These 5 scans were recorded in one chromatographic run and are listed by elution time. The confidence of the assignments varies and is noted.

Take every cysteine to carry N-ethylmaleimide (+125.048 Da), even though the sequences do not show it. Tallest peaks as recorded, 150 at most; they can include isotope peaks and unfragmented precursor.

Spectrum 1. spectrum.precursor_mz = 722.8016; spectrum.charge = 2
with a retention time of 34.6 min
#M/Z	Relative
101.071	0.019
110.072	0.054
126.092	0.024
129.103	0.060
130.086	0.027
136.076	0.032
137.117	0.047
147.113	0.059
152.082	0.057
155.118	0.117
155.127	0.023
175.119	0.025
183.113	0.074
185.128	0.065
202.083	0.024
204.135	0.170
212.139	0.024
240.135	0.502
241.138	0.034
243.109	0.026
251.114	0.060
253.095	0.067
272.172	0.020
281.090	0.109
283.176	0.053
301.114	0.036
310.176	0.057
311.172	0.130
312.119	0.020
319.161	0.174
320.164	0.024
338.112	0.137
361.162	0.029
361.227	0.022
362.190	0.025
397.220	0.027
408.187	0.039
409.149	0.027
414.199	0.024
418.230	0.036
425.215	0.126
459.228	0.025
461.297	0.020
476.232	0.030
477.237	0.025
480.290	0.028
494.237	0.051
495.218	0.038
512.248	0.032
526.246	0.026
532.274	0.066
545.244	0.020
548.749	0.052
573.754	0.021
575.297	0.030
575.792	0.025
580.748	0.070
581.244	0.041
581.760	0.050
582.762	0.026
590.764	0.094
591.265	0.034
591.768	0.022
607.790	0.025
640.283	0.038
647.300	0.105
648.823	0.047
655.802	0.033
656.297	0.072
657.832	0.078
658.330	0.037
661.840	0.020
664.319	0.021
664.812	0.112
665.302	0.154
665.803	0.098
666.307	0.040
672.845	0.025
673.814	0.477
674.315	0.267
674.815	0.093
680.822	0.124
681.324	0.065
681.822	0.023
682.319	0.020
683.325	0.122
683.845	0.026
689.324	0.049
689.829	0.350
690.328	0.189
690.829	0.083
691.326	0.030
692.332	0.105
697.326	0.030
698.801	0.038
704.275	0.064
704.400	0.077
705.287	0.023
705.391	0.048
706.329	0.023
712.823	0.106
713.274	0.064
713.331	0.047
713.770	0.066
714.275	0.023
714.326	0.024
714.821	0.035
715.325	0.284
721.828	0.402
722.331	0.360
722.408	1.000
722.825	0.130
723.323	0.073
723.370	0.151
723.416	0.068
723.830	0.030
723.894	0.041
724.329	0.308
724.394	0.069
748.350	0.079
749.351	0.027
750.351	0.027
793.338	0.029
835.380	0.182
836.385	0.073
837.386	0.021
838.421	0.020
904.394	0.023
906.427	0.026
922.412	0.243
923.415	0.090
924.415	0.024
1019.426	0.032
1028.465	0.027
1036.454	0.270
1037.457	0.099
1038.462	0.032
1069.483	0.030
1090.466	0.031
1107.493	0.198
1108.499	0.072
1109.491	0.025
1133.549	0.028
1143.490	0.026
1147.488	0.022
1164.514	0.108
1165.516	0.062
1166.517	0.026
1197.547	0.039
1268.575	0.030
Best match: S[+79.9663]LGANSSTDNVDGK (prob. 0.99)
Bond coverage: 12 of 13
From protein: Protein peanut (pnut, P40797)
Organism: Drosophila melanogaster
Order taken from the database: S1-L2
Assignments: 240.135 (b(3)-H3PO4+), 673.814 (precursor-H3PO4++), 1036.454 (y(10)+), 674.315 (precursor-H3PO4++ 13C), 922.412 (y(9)+), 1107.493 (y(11)+), 835.380 (y(8)+), 319.161 (y(3)+), 204.135 (y(2)+), 338.112 (b(3)+), 311.172 (b(4)-H3PO4+), 425.215 (b(5)-H3PO4+), 281.090 (b(2)+), 1164.514 (y(12)+), 647.300 (y(6)+), 1037.457 (y(10)+ 13C), 674.815 (precursor-H3PO4++ 13C2), 923.415 (y(9)+ 13C), 748.350 (y(7)+), 183.113 (b(2)-H3PO4+), 836.385 (y(8)+ 13C), 1108.499 (y(11)+ 13C), 253.095 (a(2)+), 532.274 (y(5)+), 1165.516 (y(12)+ 13C), 129.103 (y(1)-H2O+), 147.113 (y(1)+), 418.230 (y(4)+), 241.138 (b(3)-H3PO4+ 13C), 512.248 (b(6)-H3PO4+), 1019.426 (y(10)-NH3+), 1038.462 (y(10)+ 13C2), 1090.466 (y(11)-NH3+), 130.086 (y(1)-NH3+), 1028.465 (b(11)-H3PO4+), 749.351 (y(7)+ 13C), 409.149 (b(4)+), 750.351 (y(7)+ 13C2), 1143.490 (b(12)-H3PO4+), 1166.517 (y(12)+ 13C2), 243.109 (int. GAN), 320.164 (y(3)+ 13C), 202.083 (int. NS), 924.415 (y(9)+ 13C2), 904.394 (y(9)-H2O+), 1147.488 (y(12)-NH3+), 573.754 (y(12)-H2O++), 837.386 (y(8)+ 13C2), 545.244 (y(11)-H2O++)

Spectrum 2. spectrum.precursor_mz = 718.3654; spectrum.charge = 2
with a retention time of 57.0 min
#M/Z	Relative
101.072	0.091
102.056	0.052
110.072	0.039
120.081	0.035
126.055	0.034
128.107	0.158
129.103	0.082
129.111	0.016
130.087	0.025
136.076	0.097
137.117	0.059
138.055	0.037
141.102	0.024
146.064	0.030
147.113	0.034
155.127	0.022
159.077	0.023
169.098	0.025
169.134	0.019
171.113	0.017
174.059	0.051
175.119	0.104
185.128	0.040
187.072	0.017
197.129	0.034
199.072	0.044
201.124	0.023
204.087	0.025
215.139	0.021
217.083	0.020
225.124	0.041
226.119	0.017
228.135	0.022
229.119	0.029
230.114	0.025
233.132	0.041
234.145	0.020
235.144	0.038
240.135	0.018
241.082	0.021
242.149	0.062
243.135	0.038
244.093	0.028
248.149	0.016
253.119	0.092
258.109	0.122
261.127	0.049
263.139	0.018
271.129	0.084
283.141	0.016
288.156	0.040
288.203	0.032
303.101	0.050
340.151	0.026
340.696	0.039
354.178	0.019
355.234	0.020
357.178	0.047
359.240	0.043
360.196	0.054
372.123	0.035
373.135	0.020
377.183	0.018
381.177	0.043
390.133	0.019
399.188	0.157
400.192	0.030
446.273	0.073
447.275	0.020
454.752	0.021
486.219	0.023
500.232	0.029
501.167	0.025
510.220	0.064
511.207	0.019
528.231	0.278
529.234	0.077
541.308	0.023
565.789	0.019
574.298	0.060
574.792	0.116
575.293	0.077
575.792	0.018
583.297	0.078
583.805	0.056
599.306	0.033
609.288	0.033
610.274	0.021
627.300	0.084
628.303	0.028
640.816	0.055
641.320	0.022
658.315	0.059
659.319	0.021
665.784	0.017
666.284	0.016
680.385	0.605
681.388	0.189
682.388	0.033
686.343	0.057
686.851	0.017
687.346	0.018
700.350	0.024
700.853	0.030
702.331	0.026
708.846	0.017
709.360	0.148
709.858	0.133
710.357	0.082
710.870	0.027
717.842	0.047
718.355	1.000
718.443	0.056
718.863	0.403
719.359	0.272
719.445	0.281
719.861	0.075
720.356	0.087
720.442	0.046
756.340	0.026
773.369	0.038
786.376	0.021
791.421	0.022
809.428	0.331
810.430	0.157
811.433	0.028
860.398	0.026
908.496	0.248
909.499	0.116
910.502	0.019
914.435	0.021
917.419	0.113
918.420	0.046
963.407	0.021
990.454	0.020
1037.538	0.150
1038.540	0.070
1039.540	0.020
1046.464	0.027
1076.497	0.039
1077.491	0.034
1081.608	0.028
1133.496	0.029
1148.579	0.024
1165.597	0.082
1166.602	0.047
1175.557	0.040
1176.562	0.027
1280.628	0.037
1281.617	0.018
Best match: [+42.0106]-LDQEVEPHSALR (prob. 0.65) / anything else (prob. 0.35)
Assignments: 680.385 (y(6)+), 809.428 (y(7)+), 528.231 (b(4)+), 908.496 (y(8)+), 681.388 (y(6)+ 13C), 128.107 (a(1)+), 399.188 (b(3)+), 810.430 (y(7)+ 13C), 1037.538 (y(9)+), 709.360 (precursor-H2O++), 709.858 (precursor-H2O++ 13C), 258.109 (int. QE), 909.499 (y(8)+ 13C), 574.792 (y(10)-NH3++), 175.119 (y(1)+), 253.119 (b(2)-H2O+), 101.072 (imm Q), 627.300 (b(5)+), 271.129 (b(2)+), 710.357 (precursor-H2O++ 13C2), 1165.597 (y(10)+), 583.297 (y(10)++), 575.293 (y(10)-NH3++ 13C), 529.234 (b(4)+ 13C), 446.273 (y(4)+), 1038.540 (y(9)+ 13C), 510.220 (b(4)-H2O+), 574.298 (y(10)-H2O++), 640.816 (y(11)++), 102.056 (imm E), 357.178 (int. QEV), 1166.602 (y(10)+ 13C), 359.240 (y(3)+), 381.177 (b(3)-H2O+), 185.128 (int. AL), 340.696 (y(6)++), 110.072 (imm H), 243.135 (a(2)+), 1280.628 (y(11)+), 609.288 (b(5)-H2O+), 599.306 (a(5)+), 682.388 (y(6)+ 13C2), 288.203 (y(2)+), 400.192 (b(3)+ 13C), 500.232 (a(4)+), 229.119 (int. EV), 811.433 (y(7)+ 13C2), 244.093 (int. DQ), 628.303 (b(5)+ 13C), 756.340 (b(6)+), 230.114 (int. QE-CO), 1148.579 (y(10)-NH3+), 159.077 (int. SA), 486.219 (int. QEVE), 201.124 (int. EV-CO), 641.320 (y(11)++ 13C), 791.421 (y(7)-H2O+), 610.274 (b(5)-NH3+), 454.752 (y(8)++), 373.135 (int. DQE), 1039.540 (y(9)+ 13C2), 990.454 (b(8)+), 447.275 (y(4)+ 13C), 511.207 (b(4)-NH3+), 910.502 (y(8)+ 13C2), 575.792 (y(10)-NH3++ 13C2), 129.111 (a(1)+ 13C)

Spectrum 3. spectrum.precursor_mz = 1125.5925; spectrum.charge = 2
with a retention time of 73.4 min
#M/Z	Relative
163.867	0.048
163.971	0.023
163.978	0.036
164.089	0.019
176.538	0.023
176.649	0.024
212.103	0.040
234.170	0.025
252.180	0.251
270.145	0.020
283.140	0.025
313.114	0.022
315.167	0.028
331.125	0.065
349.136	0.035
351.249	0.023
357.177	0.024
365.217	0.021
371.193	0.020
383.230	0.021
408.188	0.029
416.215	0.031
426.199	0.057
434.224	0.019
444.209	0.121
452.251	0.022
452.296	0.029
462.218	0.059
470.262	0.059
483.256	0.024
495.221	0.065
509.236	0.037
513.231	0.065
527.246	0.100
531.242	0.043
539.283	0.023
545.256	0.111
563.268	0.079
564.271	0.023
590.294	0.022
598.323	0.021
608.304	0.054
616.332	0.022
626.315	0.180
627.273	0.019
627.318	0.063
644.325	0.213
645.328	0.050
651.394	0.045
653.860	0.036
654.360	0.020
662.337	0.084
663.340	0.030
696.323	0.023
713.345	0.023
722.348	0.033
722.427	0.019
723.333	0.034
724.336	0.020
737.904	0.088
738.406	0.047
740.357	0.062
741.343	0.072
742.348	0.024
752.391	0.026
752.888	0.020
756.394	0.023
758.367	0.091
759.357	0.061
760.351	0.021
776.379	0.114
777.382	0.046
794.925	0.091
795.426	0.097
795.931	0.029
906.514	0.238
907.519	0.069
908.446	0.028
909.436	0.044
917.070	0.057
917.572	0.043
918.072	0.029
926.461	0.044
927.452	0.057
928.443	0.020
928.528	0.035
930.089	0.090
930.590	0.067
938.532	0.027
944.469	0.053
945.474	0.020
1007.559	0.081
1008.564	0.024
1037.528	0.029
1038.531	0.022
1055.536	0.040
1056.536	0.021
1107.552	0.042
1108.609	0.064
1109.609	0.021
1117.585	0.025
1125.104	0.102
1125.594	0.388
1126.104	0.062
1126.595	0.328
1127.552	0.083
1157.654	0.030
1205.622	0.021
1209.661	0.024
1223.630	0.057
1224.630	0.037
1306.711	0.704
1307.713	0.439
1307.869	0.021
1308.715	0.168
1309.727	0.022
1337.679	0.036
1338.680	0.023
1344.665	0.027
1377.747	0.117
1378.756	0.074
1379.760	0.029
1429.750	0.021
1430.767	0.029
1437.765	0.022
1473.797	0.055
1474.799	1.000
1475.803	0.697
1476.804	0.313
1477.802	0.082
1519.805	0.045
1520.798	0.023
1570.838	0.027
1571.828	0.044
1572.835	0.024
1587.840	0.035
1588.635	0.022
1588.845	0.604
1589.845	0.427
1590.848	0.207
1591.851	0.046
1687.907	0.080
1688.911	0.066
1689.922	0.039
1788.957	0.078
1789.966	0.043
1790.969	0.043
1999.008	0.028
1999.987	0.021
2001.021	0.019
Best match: SSSSITVNPAPTTTPSAAQTVPK[+8.0142] (prob. 0.99)
Bond coverage: 16 of 22
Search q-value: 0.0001
From protein: NAD(+) kinase (Nadk1a, A1Z9F0)
Organism: Drosophila melanogaster
Order taken from the database: P15-S16, A18-Q19, P22-K23
Assignments: 1474.799 (y(15)+), 1306.711 (y(13)+), 1475.803 (y(15)+ 13C), 1588.845 (y(16)+), 1307.713 (y(13)+ 13C), 1589.845 (y(16)+ 13C), 1125.594 (precursor++), 1476.804 (y(15)+ 13C2), 252.180 (y(2)+), 906.514 (y(9)+), 644.325 (b(7)-H2O+), 1590.848 (y(16)+ 13C2), 1308.715 (y(13)+ 13C2), 444.209 (b(5)-H2O+), 1377.747 (y(14)+), 776.379 (b(8)+), 545.256 (b(6)-H2O+), 795.426 (y(16)++ 13C), 758.367 (b(8)-H2O+), 794.925 (y(16)++), 737.904 (y(15)++), 662.337 (b(7)+), 1477.802 (y(15)+ 13C3), 1007.559 (y(10)+), 1687.907 (y(17)+), 563.268 (b(6)+), 1788.957 (y(18)+), 1378.756 (y(14)+ 13C), 907.519 (y(9)+ 13C), 1688.911 (y(17)+ 13C), 331.125 (b(4)-H2O+), 1108.609 (y(11)+), 1126.104 (precursor++ 13C), 759.357 (b(8)-NH3+), 462.218 (b(5)+), 944.469 (b(10)+), 645.328 (b(7)-H2O+ 13C), 738.406 (y(15)++ 13C), 1591.851 (y(16)+ 13C3), 777.382 (b(8)+ 13C), 651.394 (y(6)+), 1571.828 (y(16)-NH3+), 926.461 (b(10)-H2O+), 1790.969 (y(18)+ 13C2), 1789.966 (y(18)+ 13C), 212.103 (int. NP), 1689.922 (y(17)+ 13C2), 653.860 (y(13)++), 349.136 (b(4)+), 663.340 (b(7)+ 13C), 452.296 (y(4)+), 795.931 (y(16)++ 13C2), 1379.760 (y(14)+ 13C2), 315.167 (int. TVN), 1999.008 (b(21)+), 1344.665 (b(14)+), 1570.838 (y(16)-H2O+), 234.170 (y(2)-H2O+), 283.140 (int. NPA), 1008.564 (y(10)+ 13C), 357.177 (int. TPSA), 1209.661 (y(12)+), 1572.835 (y(16)-NH3+ 13C), 564.271 (b(6)+ 13C), 351.249 (y(3)+), 1309.727 (y(13)+ 13C3), 1109.609 (y(11)+ 13C), 270.145 (int. APT), 945.474 (b(10)+ 13C), 371.193 (int. APTT), 654.360 (y(13)++ 13C), 722.427 (y(7)+), 434.224 (a(5)+)

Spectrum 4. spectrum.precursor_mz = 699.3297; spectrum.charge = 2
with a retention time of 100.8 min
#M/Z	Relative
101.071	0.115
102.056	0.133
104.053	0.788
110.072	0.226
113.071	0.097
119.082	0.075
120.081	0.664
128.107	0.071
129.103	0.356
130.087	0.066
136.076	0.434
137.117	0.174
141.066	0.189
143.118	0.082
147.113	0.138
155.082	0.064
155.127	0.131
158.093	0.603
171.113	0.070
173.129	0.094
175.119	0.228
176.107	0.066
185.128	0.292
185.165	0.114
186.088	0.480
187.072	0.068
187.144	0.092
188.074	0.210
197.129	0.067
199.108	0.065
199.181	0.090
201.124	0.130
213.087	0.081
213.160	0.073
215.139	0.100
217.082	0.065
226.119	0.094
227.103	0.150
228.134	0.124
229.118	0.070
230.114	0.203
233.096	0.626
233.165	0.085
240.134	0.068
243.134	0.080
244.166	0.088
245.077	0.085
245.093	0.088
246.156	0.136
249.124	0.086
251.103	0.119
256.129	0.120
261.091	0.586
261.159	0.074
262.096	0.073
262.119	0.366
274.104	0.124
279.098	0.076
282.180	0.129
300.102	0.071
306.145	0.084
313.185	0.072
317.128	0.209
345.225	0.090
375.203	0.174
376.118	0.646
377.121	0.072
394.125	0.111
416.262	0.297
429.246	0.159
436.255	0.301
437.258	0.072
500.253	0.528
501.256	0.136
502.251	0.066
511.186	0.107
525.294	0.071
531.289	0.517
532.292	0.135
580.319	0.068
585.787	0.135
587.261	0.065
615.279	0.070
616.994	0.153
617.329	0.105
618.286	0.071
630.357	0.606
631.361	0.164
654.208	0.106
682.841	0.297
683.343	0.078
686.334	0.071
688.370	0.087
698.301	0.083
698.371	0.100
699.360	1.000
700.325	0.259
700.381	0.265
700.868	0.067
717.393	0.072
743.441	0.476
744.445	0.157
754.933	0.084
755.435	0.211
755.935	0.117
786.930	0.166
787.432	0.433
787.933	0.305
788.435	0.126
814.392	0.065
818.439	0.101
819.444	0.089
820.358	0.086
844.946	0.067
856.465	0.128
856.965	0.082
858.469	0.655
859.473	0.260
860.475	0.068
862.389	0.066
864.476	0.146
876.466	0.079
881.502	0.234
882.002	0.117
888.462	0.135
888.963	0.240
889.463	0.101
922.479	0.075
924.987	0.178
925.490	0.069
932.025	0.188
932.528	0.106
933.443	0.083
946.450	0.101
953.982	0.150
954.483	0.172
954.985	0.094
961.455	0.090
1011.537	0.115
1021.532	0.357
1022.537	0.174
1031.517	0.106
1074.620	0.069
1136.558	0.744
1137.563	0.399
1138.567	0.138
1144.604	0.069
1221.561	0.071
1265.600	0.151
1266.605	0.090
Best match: MEDYDLVDAVAR as its M+1 isotope (prob. 0.99)
Bond coverage: 11 of 11
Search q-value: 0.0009
From protein: asparaginase (CG-6428, Q9W4N6)
Organism: Drosophila melanogaster
Order taken from the database: none
Assignments: 104.053 (imm M), 1136.558 (y(10)+), 858.469 (y(8)+), 376.118 (b(3)+), 233.096 (a(2)+), 630.357 (y(6)+), 158.093 (y(1)-NH3+), 261.091 (b(2)+), 531.289 (y(5)+), 743.441 (y(7)+), 136.076 (imm Y), 1137.563 (y(10)+ 13C), 1021.532 (y(9)+), 416.262 (y(4)+), 859.473 (y(8)+ 13C), 175.119 (y(1)+), 1022.537 (y(9)+ 13C), 631.361 (y(6)+ 13C), 744.445 (y(7)+ 13C), 1265.600 (y(11)+), 1138.567 (y(10)+ 13C2), 246.156 (y(2)+), 532.292 (y(5)+ 13C), 102.056 (imm E), 394.125 (int. DYD), 654.208 (b(5)+), 1266.605 (y(11)+ 13C), 345.225 (y(3)+), 262.096 (b(2)+ 13C), 377.121 (b(3)+ 13C), 860.475 (y(8)+ 13C2)

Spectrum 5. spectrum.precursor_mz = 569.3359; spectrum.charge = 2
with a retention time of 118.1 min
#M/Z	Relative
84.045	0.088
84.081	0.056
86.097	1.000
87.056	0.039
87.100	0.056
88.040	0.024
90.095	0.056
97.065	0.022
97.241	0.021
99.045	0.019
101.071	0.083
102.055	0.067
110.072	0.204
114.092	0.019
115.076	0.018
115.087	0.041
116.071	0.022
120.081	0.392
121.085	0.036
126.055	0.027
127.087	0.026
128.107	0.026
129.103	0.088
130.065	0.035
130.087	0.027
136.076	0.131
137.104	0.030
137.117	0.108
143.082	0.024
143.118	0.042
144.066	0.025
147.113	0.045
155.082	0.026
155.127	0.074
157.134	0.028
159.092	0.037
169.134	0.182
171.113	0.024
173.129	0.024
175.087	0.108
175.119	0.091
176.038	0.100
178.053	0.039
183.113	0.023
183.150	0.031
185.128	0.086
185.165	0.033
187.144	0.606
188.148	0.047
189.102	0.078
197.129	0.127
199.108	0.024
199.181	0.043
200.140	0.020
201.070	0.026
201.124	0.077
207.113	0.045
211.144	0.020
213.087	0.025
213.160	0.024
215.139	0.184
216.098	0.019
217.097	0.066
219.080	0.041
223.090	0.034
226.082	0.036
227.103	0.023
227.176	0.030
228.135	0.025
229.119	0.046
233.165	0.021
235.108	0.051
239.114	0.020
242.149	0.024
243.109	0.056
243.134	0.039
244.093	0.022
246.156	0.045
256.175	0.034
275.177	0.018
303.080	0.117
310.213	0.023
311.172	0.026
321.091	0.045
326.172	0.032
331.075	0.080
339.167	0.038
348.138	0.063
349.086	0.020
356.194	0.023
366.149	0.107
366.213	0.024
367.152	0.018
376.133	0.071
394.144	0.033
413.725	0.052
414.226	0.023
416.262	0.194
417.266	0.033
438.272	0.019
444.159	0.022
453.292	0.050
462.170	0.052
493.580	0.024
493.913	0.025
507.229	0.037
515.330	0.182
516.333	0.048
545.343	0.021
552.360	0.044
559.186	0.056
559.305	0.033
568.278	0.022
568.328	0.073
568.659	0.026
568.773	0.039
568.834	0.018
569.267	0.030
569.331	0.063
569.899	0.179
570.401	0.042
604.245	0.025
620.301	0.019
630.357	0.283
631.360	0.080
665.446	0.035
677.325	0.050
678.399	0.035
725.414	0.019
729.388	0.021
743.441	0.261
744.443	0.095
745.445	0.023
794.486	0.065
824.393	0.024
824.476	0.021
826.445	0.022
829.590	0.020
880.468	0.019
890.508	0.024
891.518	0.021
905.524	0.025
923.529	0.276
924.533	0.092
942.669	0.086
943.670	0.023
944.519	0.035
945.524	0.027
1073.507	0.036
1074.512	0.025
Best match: TIEELVNALK[+8.0142] (prob. 0.90)
Bond coverage: 6 of 9
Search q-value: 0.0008
From protein: CIN85 and CD2AP related, isoform J (cindr, A0A0B4KI34)
Organism: Drosophila melanogaster
Order taken from the database: T1-I2, N7-L9
Assignments: 86.097 (imm L/I), 187.144 (a(2)+), 923.529 (y(8)+), 215.139 (b(2)+), 197.129 (b(2)-H2O+), 137.117 (y(1)-H2O+), 924.533 (y(8)+ 13C), 84.045 (imm E-H2O), 155.127 (y(1)+), 102.055 (imm E), 794.486 (y(7)+), 569.331 (precursor++), 87.100 (imm L/I 13C), 453.292 (y(4)+), 188.148 (a(2)+ 13C), 552.360 (y(5)+), 87.056 (imm N), 665.446 (y(6)+), 326.172 (b(3)-H2O+), 905.524 (y(8)-H2O+)

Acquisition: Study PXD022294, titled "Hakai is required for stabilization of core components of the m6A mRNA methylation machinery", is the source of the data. The sample was obtained from Drosophila melanogaster. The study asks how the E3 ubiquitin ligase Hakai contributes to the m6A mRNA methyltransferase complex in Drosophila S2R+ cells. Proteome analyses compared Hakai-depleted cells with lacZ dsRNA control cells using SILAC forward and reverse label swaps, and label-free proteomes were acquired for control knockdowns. Sample conditions: strain: S2R+; material: cells; silac mix: Hakai knockdown (heavy) vs lacZ control knockdown (light), forward. Digestion enzyme: trypsin. Spectra were recorded on Q Exactive Plus using HCD fragmentation.